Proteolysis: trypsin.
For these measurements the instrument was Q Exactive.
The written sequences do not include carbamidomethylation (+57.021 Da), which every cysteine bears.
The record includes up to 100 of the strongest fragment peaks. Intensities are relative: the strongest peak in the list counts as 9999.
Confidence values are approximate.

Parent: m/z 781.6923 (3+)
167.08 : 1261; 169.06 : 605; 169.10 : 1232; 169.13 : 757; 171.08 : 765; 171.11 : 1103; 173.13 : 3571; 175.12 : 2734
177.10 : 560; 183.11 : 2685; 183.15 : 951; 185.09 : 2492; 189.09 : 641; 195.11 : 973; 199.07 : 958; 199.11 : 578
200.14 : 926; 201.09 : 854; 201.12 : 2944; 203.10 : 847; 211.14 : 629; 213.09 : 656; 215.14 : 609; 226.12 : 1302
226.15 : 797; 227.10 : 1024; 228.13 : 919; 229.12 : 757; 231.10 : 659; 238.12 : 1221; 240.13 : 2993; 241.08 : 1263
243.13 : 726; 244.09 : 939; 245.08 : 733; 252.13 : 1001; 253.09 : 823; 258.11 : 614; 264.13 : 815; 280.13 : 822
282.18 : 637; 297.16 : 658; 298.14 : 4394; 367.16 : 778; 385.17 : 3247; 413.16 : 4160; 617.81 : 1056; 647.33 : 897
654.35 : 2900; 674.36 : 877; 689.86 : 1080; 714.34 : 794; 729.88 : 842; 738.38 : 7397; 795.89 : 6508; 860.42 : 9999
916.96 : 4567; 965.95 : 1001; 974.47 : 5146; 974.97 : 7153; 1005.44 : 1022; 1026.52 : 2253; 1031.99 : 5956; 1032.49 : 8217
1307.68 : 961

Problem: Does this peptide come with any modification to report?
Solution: Yes, it has phosphorylation on S1.

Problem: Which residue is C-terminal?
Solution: R (arginine).

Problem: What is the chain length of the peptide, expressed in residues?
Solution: It has 18 residues.

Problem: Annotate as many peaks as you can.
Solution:
860.42 → y13^2+
1032.49 → y16^2+ M+1
738.38 → y11^2+
974.97 → y15^2+ M+1
795.89 → y12^2+
1031.99 → y16^2+
974.47 → y15^2+
916.96 → y14^2+
298.14 → b3-98
413.16 → b4-98
201.12 → internal ID-28
175.12 → y1
183.11 → b2-98
617.81 → y9^2+
965.95 → y15-17^2+
244.09 → internal DQ
674.36 → y10^2+
729.88 → y11-17^2+
253.09 → a2
229.12 → internal ID
245.08 → internal ED
243.13 → internal LE
258.11 → internal EQ
215.14 → internal LE-28

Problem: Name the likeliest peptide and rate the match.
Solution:
* S(+79.97)IDDLEDQLYQQLEQNRR: 99%

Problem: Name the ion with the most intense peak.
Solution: m/z 860.42 corresponds to y13^2+, i.e. the last 13 residues (EDQLYQQLEQNRR), charge 2+.

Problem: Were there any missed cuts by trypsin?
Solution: 1, after R17.

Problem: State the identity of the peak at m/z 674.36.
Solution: The peak at m/z 674.36 is the ion y10^2+, which here means the last 10 residues (LYQQLEQNRR), charge 2+.